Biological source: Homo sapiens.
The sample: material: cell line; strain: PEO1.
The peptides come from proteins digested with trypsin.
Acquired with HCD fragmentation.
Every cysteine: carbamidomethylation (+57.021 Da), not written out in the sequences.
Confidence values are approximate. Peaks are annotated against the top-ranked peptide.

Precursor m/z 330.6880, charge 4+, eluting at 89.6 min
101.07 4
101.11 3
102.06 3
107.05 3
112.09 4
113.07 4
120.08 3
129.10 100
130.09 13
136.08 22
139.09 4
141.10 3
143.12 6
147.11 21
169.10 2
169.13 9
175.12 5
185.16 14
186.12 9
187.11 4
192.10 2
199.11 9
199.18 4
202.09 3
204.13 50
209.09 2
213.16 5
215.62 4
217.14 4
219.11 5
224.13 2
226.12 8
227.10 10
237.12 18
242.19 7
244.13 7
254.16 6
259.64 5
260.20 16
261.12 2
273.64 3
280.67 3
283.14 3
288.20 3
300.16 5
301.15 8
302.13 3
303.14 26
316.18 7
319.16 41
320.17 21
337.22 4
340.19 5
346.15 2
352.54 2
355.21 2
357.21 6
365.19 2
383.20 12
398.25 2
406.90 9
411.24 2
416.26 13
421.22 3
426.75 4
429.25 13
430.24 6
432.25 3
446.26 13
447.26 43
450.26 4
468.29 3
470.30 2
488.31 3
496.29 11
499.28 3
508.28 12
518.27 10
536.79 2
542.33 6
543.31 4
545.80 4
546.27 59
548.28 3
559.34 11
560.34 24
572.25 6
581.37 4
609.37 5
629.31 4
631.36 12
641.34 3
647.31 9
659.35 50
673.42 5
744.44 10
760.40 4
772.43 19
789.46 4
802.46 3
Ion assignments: 147.11 [y1]; 204.13 [y2]; 319.16 [y3]; 447.26 [y4]; 224.13 [y4++]; 560.34 [y5]; 280.67 [y5++]; 673.42 [y6]; 337.22 [y6++]; 802.46 [y7]; 450.26 [y8++]; 352.54 [y9+++]; 406.90 [y10+++]; 421.22 [b3]; 518.27 [b4]; 259.64 [b4++]; 647.31 [b5]; 760.40 [b6]; 129.10 [y1-H2O]; 130.09 [y1-NH3]; 186.12 [y2-H2O]; 187.11 [y2-NH3]; 301.15 [y3-H2O]; 302.13 [y3-NH3]; 429.25 [y4-H2O]; 215.62 [y4-NH3++]; 542.33 [y5-H2O]; 543.31 [y5-NH3]; 629.31 [b5-H2O]; 237.12 [a2]; 340.19 [internal PEL]; 357.21 [internal IKD]; 365.19 [internal RPE-H2O]; 383.20 [internal RPE]; 470.30 [internal LIKD]; 496.29 [internal RPEL]; 546.27 [internal YRPE]; 101.11 [Imm-K]; 102.06 [Imm-E]; 112.09 [Imm-R-NH3]; 136.08 [Imm-Y]
Best hit: TYRPELIKDGK
Reliability: 0.99
Modified residues: none
Elemental formula: C59H98N16O18
Theoretical neutral mass: 1318.7245 Da
Bonds covered: 10 of 10
Protein: D-aminoacyl-tRNA deacylase 1 (DTD1, Q8TEA8)
Residues: 116-126
Precursor neutral mass: 1318.723 Da
Residues whose order the peaks leave open: none